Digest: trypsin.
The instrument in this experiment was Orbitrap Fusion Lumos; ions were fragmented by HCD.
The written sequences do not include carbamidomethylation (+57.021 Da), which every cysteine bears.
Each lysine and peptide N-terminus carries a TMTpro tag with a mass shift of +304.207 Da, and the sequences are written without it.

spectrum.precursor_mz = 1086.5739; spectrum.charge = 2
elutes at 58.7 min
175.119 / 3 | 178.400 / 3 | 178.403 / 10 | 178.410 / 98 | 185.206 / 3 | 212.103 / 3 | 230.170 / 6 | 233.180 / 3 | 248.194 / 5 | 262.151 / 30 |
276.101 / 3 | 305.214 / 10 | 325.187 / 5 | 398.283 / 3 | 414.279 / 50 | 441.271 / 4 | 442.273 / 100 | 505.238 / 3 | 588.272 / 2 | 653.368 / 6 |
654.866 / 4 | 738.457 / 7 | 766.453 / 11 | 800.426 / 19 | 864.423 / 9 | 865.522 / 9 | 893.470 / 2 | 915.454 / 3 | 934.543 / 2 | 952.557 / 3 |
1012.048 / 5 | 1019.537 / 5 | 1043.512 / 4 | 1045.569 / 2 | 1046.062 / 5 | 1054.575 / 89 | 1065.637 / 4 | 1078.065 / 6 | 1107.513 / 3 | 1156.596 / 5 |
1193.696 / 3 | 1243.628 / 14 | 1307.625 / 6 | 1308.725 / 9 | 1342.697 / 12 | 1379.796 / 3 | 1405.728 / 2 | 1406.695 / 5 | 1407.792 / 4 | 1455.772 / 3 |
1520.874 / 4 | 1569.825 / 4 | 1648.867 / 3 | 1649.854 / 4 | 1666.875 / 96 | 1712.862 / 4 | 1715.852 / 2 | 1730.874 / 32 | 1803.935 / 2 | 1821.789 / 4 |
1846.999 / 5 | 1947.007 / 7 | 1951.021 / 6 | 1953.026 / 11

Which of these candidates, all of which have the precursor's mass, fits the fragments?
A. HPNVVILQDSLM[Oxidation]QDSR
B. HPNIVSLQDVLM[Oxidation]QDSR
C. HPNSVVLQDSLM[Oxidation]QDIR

Answer: B
Matched b and y ions stand at 8 for A, 19 for B and 4 for C.

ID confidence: 0.99
Fragment matches: 442.273 [b1], 1666.875 [y15-CH4SO], 1054.575 [precursor-CH4SO++], 414.279 [a1], 1730.874 [y15], 262.151 [y2], 800.426 [y7-CH4SO], 1243.628 [y11-CH4SO], 1342.697 [y12-CH4SO], 766.453 [b4], 305.214 [whole tag], 1308.725 [b9], 865.522 [b5], 864.423 [y7], 738.457 [a4], 1307.625 [y11], 653.368 [b3], 1078.065 [precursor-NH3++], 1406.695 [y12], 1846.999 [b14-CH4SO], 325.187 [int(PNI)], 1156.596 [y10-CH4SO], 1712.862 [y15-H2O], 1407.792 [b10], 654.866 [b9++], 1065.637 [b7], 1569.825 [y14-CH4SO], 1043.512 [y9-CH4SO], 1520.874 [b11], 1107.513 [y9], 175.119 [y1], 1455.772 [y13-CH4SO], 505.238 [y4], 1379.796 [a10], 952.557 [b6], 915.454 [y8-CH4SO], 1193.696 [b8], 588.272 [y5-CH4SO], 934.543 [b6-H2O]